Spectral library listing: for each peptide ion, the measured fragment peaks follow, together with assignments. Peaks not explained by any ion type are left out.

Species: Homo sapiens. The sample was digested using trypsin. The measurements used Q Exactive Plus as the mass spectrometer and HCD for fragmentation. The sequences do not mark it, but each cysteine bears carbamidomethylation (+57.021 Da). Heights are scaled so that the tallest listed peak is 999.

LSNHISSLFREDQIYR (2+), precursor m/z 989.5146
'120.0813' '111' immonium F; '136.0761' '203' immonium Y; '175.1195' '703' y1; '251.1505' '78' internal HI; '252.1101' '121' internal NH; '321.1585' '90' y2-NH3; '338.1832' '85' y2; '424.2307' '242' a4
'452.2258' '283' b4; '537.3176' '126' a5; '561.3155' '70' y4-H2O; '565.3112' '199' b5; '579.3265' '961' y4; '694.3547' '144' y5; '764.3833' '130' b13++; '823.3943' '78' y6
'832.4325' '91' y13++; '880.9359' '83' y14-NH3++; '980.5099' '570' p-H2O++; '981.0045' '999' p-NH3++; '1109.5436' '77' y8-NH3; '1284.6658' '81' b11; '1309.6526' '74' y10-NH3; '1396.6942' '289' y11-NH3
'1399.7025' '602' b12; '1509.7777' '112' y12-NH3; '1775.9055' '75' a15; '1803.9011' '128' b15
Est. probability: 99%